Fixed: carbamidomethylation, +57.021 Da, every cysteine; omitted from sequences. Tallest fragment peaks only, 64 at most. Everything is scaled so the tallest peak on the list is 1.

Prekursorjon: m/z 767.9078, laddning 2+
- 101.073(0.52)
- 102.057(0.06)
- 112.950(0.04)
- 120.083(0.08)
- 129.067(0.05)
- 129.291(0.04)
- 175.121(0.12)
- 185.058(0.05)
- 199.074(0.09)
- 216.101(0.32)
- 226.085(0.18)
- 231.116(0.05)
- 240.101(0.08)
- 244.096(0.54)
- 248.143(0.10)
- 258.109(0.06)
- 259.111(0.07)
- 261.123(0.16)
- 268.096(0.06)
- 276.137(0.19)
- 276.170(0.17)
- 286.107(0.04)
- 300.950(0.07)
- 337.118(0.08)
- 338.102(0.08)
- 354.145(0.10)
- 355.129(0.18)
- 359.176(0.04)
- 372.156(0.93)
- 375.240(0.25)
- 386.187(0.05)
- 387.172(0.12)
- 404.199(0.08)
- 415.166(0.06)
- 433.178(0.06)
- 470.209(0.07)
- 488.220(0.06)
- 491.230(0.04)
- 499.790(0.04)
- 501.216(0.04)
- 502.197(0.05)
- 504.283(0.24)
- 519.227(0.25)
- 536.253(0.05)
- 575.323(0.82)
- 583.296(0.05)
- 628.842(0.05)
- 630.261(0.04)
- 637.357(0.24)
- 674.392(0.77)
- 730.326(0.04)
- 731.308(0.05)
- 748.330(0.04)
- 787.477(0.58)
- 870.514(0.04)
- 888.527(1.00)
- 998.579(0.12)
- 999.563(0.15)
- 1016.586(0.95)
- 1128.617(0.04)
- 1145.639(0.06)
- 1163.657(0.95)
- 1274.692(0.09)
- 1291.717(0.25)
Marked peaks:
Imm-Q 101.073
Imm-E 102.057
Imm-F 120.083
y1 175.121
a2 216.101
b2-18 226.085
b2 244.096
int(QF-28) 248.143
int(QF) 276.137
y2 276.170
b3-18 354.145
b3-17 355.129
b3 372.156
y3 375.240
int(QFQ) 404.199
a4 491.230
y9-18(2+) 499.790
b4-18 501.216
b4-17 502.197
y4 504.283
b4 519.227
y5 575.323
b5-17 630.261
y11-18(2+) 637.357
y6 674.392
b6-18 730.326
b6-17 731.308
b6 748.330
y7 787.477
y8-18 870.514
y8 888.527
y9-18 998.579
y9-17 999.563
y9 1016.586
y10-18 1145.639
y10 1163.657
y11-17 1274.692
y11 1291.717
Peptide candidates:
1) NEQFQTLVAEVTR (prob. 0.99)
Elemental formula: C66H107N19O23 | Monoisotopic mass: 1533.7787 Da | Mass error: +14.5 ppm | Intensity explained: 87% | Species: Carnobacterium divergens | Order not shown by the fragments: N1-E2

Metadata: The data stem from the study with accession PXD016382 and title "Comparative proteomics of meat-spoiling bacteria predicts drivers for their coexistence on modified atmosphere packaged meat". Recorded for this sample: material: bacterial cells; medium: meat simulation medium; time: exponential growth phase. The protease used was trypsin. The peptide ions were fragmented by HCD; the mass spectrometer was Q Exactive HF-X.